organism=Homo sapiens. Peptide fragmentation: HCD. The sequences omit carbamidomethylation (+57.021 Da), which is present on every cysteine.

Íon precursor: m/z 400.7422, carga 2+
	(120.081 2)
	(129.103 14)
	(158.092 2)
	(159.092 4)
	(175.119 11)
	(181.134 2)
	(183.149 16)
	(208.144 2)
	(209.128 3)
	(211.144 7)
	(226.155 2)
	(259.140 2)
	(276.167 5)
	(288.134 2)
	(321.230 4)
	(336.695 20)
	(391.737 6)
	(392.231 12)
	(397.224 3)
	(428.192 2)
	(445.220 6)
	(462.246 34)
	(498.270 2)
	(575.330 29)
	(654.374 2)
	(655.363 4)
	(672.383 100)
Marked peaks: y(1)-NH3+ = 158.092, imm. W = 159.092, y(1)+ = 175.119, int. PI-CO = 183.149, b(2)-H2O+ = 208.144, b(2)-NH3+ = 209.128, int. PI = 211.144, b(2)+ = 226.155, y(2)-NH3+ = 259.140, y(2)+ = 276.167, int. WT = 288.134, b(3)-H2O+ = 321.230, y(5)++ = 336.695, prec-H2O++ = 391.737, prec-NH3++ = 392.231, int. PIW = 397.224, y(3)-NH3+ = 445.220, y(3)+ = 462.246, int. PIWT = 498.270, y(4)+ = 575.330, y(5)-H2O+ = 654.374, y(5)+ = 672.383
Hits:
1. KPIWTR: 0.99
Formula: C38H61N11O8
Theoretical neutral mass: 799.4705 Da
Error: -0.8 ppm
Order not shown by the fragments: none